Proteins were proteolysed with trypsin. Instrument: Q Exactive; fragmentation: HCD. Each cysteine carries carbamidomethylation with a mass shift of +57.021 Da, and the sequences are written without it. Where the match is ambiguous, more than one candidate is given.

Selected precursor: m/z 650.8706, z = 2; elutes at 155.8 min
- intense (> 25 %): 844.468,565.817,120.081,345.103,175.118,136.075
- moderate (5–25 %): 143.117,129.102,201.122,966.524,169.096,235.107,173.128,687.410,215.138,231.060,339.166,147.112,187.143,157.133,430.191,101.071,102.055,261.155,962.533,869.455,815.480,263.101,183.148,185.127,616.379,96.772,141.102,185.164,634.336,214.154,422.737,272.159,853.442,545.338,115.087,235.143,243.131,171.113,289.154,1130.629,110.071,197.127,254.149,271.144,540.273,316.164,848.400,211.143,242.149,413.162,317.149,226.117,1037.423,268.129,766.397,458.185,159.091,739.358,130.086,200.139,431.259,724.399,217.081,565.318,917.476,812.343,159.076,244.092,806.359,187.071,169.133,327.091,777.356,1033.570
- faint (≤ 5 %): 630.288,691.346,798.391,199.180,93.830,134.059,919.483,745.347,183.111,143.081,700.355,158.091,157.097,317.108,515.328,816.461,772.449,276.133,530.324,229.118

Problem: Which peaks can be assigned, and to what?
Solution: 175.118 is y1, 545.338 is y5, 616.379 is y6, 687.410 is y7, 815.480 is y8, 962.533 is y9, 1033.570 is y10, 1130.629 is y11, 565.817 is y11++, 171.113 is b2, 158.091 is y1-NH3, 143.117 is a2, 316.164 is int(PAF), 101.071 is Imm-Q, 120.081 is Imm-F

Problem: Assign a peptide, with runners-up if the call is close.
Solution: AVPAFQAAGVTLR (confident, 99%)

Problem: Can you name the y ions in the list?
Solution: y1, y5, y6, y7, y8, y9, y10 and y11.

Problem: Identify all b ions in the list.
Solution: b2.

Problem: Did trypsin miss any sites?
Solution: None.

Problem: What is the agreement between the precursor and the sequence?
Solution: The theoretical m/z is 650.8722, which gives an error of -2.5 ppm.